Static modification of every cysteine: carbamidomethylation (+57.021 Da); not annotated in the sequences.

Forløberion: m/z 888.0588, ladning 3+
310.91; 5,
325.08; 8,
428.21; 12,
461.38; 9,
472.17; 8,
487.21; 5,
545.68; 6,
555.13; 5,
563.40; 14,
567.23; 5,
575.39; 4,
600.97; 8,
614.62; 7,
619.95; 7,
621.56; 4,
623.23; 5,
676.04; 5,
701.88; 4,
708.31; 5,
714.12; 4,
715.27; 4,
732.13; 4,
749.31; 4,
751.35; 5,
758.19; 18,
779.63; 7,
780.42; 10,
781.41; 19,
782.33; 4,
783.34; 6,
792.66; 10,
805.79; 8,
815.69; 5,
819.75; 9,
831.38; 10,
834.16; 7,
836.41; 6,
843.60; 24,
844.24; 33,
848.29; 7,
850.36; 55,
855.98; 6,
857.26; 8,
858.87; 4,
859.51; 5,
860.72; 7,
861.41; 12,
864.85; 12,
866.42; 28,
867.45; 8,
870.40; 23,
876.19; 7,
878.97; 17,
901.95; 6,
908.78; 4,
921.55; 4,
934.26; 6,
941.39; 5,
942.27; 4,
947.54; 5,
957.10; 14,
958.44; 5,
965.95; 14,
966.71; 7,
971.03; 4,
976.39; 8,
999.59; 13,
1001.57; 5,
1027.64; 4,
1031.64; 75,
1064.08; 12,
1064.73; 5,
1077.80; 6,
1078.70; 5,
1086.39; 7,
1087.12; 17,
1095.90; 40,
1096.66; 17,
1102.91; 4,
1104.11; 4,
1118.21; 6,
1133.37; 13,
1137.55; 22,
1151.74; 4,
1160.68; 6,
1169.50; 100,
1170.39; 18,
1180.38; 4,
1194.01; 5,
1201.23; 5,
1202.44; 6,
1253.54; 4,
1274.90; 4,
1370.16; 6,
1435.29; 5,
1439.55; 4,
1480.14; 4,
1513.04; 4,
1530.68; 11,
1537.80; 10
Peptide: GGPIFEMEDGDM[+15.9949]EIGM[+15.9949]GIHGEPGVR - 99%
PTMs: oxidation on M12 and oxidation on M16; Theoretical neutral mass: 2661.1509 Da; Precursor mass error: +1.4 ppm; Bonds covered: 13 of 24; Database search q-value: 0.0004; Observed mass: 2661.155 Da
Peaks accounted for:
* 428.21 = y4
* 751.35 = y7
* 921.55 = y9
* 461.38 = y9^2
* 619.95 = y12^2
* 758.19 = y14^2
* 844.24 = y16^2
* 965.95 = y18^2
* 1031.64 = y19^2
* 1095.90 = y20^2
* 1169.50 = y21^2
* 780.42 = y21^3
* 850.36 = y23^3
* 325.08 = b4
* 472.17 = b5
* 861.41 = b8
* 976.39 = b9
* 1537.80 = b14
* 1118.21 = b21^2
* 1087.12 = y20-H2O^2
* 958.44 = b9-H2O
* 563.40 = y11^2 or y16^3

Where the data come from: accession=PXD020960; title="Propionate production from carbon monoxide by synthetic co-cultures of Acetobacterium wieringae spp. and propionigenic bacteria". Species listed for the study: Acetobacterium wieringae and Anaerotignum neopropionicum DSM 3847. Experimental condition: strain: Acetobacterium wieringae strain JM + Anaerotignum neopropionicum DSM 3847; material: cell pellet; treatment: carbon monoxide with 20 mM acetate; medium: basal medium with 1 mM formate, 0.1 g/L yeast extract, 20 mM acetate, CO/N2/CO2 (50:30:20) headspace; time: day 4; extract: SDS lysate, in-gel trypsin digest; fraction: gel slice 2. The peptides come from proteins digested with trypsin. Spectra were recorded on LTQ Orbitrap using CID fragmentation. Low-resolution MS/MS; allow 0.5 m/z on fragment masses.